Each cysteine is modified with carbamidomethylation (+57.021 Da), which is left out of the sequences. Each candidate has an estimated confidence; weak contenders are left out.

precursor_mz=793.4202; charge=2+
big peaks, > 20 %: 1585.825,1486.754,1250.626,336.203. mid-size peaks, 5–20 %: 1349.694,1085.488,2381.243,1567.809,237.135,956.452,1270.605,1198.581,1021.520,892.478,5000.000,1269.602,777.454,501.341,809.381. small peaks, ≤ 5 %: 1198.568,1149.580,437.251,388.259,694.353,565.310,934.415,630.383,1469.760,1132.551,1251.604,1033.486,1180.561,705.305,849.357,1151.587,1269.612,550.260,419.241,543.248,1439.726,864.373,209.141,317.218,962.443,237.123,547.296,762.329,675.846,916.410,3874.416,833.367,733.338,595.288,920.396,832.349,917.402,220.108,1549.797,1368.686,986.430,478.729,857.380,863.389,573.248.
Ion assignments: 209.141 -> a2 | 237.135 -> b2 | 317.218 -> y3 | 336.203 -> b3 | 388.259 -> y4 | 419.241 -> b4-H2O | 437.251 -> b4 | 478.729 -> b8^2+ | 501.341 -> y5 | 543.248 -> b9^2+ | 547.296 -> b5-H2O | 565.310 -> b5 | 630.383 -> y6 | 694.353 -> b6 | 777.454 -> y7 | 809.381 -> b7 | 892.478 -> y8 | 956.452 -> b8 | 1021.520 -> y9 | 1085.488 -> b9 | 1132.551 -> y10-NH3 | 1149.580 -> y10 | 1180.561 -> b10-H2O | 1198.568 -> b10 | 1250.626 -> y11 | 1251.604 -> b11-H2O | 1269.612 -> b11 | 1349.694 -> y12 | 1368.686 -> b12 | 1439.726 -> b13 | 1486.754 -> y13 | 1585.825 -> p
Proposed peptide: VHVTQEDFELAVAK (prob. 99%)
Mods: none
Precursor error: +7.0 ppm
Intensity explained: 75%
Observed mass: 1584.826 Da
Order taken from the database: none

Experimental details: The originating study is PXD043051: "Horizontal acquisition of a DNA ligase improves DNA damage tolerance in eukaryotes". Source species: Adineta vaga. The sample: material: whole animal soluble protein extract. Digestion: trypsin. The data come from timsTOF Pro.